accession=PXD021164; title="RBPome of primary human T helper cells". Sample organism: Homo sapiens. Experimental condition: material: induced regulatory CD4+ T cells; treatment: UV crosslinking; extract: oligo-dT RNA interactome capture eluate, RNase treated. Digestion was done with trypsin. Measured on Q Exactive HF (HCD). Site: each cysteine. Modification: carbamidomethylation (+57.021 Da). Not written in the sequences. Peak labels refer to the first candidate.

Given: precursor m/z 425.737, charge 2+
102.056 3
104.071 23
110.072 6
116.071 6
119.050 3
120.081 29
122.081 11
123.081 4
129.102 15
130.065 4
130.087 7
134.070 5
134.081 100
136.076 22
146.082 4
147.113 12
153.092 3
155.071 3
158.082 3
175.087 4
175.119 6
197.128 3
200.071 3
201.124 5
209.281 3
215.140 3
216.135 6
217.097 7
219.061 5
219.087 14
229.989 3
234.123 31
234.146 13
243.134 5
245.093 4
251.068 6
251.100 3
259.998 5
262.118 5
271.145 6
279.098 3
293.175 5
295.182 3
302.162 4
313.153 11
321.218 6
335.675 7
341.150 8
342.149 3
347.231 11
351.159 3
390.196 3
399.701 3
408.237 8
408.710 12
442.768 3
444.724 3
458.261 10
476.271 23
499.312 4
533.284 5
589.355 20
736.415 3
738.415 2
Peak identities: y1 +K at 147.113; y2 +S at 234.146; y3 +L at 347.231; y4 +E at 476.271; y5 +I at 589.355; y5 2+ at 295.182; b2 +NF at 262.118; y1-H2O at 129.102; y1-NH3 at 130.087; y2-H2O at 216.135; y4-H2O at 458.261; b2-NH3 at 245.093; a2 at 234.123; imm(E) at 102.056; imm(F) at 120.081
Sequences that fit:
1) NFIELSK (prob. 0.99)
Mods: none | Bonds covered: 5 of 6 | From protein: TPR and ankyrin repeat-containing protein 1 (TRANK1, O15050) | Protein positions: 1164-1170 | Protein's organism: Homo sapiens